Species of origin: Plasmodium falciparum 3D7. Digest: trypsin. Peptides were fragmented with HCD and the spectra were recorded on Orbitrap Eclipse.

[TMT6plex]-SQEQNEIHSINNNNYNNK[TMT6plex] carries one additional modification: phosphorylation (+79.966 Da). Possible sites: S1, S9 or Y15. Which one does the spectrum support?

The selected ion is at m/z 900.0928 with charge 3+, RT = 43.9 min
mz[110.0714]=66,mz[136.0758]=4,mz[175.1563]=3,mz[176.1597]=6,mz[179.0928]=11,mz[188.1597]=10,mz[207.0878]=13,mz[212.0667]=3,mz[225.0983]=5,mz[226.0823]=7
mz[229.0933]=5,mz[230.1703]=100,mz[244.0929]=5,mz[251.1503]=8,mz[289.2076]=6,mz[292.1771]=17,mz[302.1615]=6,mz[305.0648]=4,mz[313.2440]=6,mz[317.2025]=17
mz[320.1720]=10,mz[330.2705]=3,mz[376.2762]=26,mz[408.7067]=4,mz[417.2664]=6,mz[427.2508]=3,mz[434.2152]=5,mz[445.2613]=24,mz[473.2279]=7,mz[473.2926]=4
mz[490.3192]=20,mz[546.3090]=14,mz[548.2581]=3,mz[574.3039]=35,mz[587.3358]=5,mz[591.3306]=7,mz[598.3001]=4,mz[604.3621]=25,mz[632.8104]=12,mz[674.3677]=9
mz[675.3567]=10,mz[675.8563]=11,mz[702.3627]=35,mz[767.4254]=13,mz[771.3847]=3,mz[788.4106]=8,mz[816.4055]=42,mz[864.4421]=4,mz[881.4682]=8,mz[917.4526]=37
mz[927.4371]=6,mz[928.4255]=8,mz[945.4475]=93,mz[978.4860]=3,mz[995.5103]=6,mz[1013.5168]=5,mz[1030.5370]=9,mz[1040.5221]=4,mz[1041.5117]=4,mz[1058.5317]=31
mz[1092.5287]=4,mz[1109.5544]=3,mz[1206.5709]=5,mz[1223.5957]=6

Fits S9, not Y15: y4 at 767.4254, y5 at 881.4682 and y6 at 995.5103. When tested against b3 at 574.3039, b5 at 816.4055 and b6 at 945.4475, the placement at S9 holds and the placement at S1 does not. S9 bears the modification, and the peptide is [TMT6plex]-SQEQNEIHS[Phospho]INNNNYNNK[TMT6plex].

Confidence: 99%
Matched peaks: {"110.0714": "imm(H)", "136.0758": "imm(Y)", "226.0823": "int. NE-18", "229.0933": "int. NN", "230.1703": "cleaved tag", "244.0929": "int. NE", "251.1503": "int. IH", "289.2076": "a1", "305.0648": "int. HS[Phospho]", "317.2025": "b1", "376.2762": "y1", "417.2664": "a2", "427.2508": "b2-18", "445.2613": "b2", "473.2926": "y2-17", "490.3192": "y2", "546.3090": "a3", "574.3039": "b3", "587.3358": "y3-17", "598.3001": "b8^2", "604.3621": "y3", "632.8104": "b9-98^2", "674.3677": "a4", "702.3627": "b4", "767.4254": "y4", "788.4106": "a5", "816.4055": "b5", "864.4421": "y5-17", "881.4682": "y5", "917.4526": "a6", "927.4371": "b6-18", "928.4255": "b6-17", "945.4475": "b6", "978.4860": "y6-17", "995.5103": "y6", "1030.5370": "a7", "1040.5221": "b7-18", "1041.5117": "b7-17", "1058.5317": "b7", "1092.5287": "y7-17", "1109.5544": "y7", "1206.5709": "y8-17", "1223.5957": "y8"}